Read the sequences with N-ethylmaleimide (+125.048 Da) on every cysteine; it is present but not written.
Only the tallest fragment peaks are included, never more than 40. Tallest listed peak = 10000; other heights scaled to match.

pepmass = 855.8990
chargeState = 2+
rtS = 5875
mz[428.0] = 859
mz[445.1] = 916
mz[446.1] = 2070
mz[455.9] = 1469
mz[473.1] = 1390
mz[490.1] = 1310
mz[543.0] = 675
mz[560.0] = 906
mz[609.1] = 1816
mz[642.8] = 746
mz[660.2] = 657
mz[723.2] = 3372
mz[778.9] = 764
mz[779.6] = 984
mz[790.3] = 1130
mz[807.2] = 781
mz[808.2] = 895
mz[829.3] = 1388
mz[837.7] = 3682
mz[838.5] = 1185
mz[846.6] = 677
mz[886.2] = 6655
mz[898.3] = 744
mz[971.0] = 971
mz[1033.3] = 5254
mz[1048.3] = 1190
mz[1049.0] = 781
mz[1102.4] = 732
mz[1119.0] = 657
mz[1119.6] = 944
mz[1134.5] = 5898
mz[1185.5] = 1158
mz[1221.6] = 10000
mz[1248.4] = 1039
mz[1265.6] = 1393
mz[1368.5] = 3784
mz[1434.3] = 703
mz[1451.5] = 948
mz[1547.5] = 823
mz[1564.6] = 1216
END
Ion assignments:
446.1 → y3
609.1 → y4
723.2 → y5
886.2 → y6
1033.3 → y7
1134.5 → y8
1221.6 → y9
1368.5 → y10
490.1 → b5
1102.4 → b10
1265.6 → b11
1451.5 → b12
1564.6 → b13
428.0 → y3-H2O
473.1 → b5-NH3
560.0 → b6-NH3
660.2 → b7-H2O
807.2 → b8-H2O
808.2 → b8-NH3
1248.4 → b11-NH3
1434.3 → b12-NH3
1547.5 → b13-NH3
846.6 → p-H2O 2+
Leading candidate: NGGNFSTFYNYWIK
Certainty: 99%
Molecular formula: C82H107N19O22 | Theoretical neutral mass: 1709.7838 Da | Error: -0.2 ppm | Share of listed intensity explained: 73% | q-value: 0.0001 | Order not fixed by the main ion series: N1-N4

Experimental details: The protease here was trypsin. Setup: Orbitrap Fusion Lumos, CID. MS2 resolution: low (0.5 m/z tolerance).